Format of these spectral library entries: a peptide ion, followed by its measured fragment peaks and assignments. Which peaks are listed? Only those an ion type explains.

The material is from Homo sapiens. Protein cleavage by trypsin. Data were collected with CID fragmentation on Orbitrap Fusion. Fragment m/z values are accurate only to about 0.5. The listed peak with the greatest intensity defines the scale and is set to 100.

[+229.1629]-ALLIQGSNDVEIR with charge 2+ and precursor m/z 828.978
288.3[48] y2
301.2[31] b1
414.3[64] b2
516.3[75] y4
527.4[93] b3
528.4[14] b3 M+1
640.4[87] b4
641.4[11] b4 M+1
768.5[78] b5
807.6[24] b6-H2O
889.4[65] y8
1017.5[78] y9
1130.3[79] y10
1141.4[100] b9
1142.6[22] b9 M+1
1356.6[33] y12
1357.6[13] y12 M+1
1369.6[58] b11
1370.6[20] b11 M+1
1482.8[19] b12
Probability correct: 0.99

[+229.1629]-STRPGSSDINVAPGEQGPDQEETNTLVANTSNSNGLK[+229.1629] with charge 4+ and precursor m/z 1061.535
376.4[18] y1
509.3[11] b8²⁺
565.7[8] b9²⁺
622.9[25] b10²⁺
672.6[88] b11²⁺
707.7[100] b12²⁺
747.3[10] y5
849.4[9] b15²⁺
913.5[31] b16²⁺
1048.3[23] b19²⁺
1291.8[12] b23²⁺
1333.6[6] y11
1399.4[7] b25²⁺
1505.3[22] b27²⁺
1597.8[8] b29²⁺
Probability correct: 0.99